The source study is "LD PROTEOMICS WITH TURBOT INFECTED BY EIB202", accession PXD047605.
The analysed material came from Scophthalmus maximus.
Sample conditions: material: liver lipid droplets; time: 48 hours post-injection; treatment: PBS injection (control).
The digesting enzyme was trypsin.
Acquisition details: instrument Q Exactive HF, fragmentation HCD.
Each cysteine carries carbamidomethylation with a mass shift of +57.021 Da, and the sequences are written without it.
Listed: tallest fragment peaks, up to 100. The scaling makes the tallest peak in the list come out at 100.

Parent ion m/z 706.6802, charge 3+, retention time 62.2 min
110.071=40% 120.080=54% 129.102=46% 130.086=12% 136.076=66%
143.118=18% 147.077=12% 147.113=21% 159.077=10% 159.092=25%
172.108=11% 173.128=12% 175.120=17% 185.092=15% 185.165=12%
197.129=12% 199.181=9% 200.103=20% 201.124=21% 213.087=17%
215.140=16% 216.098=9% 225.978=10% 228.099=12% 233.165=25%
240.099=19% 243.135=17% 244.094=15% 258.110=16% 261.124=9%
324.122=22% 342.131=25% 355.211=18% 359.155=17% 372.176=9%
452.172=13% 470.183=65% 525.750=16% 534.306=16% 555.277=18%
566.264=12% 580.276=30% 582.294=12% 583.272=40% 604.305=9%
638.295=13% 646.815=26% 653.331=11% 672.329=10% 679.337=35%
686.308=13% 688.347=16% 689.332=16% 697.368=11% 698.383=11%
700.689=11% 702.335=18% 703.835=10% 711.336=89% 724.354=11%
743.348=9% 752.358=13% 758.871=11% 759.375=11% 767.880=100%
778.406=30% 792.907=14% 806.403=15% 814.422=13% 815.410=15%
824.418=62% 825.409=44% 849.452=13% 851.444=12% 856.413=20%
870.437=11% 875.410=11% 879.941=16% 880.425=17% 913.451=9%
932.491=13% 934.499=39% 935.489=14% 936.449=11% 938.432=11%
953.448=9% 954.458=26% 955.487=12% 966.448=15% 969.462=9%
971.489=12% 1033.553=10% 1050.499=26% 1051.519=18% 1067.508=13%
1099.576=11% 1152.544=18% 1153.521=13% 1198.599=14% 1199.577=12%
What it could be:
1. QIVAEM[Oxidation]LSYLETADYSIR, very likely
Chemical formula: C93H148N22O32S | Theoretical neutral mass: 2117.0351 Da | Precursor error: -7.7 ppm | Cleavages seen: 6 of 17 | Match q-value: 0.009 | Precursor neutral mass: 2117.019 Da | Order taken from the database: Q1-M6, L7-Y9, T12-A13, D14-I17
Assigned peaks: 136.076: imm. Y | 175.120: y1+ | 653.331: y5+ | 688.347: b6+ | 700.689: prec-H2O+++ | 825.409: y7+ | 870.437: b8-H2O+ | 880.425: y15-H2O++ | 936.449: y8-H2O+ | 954.458: y8+ | 1051.519: b9+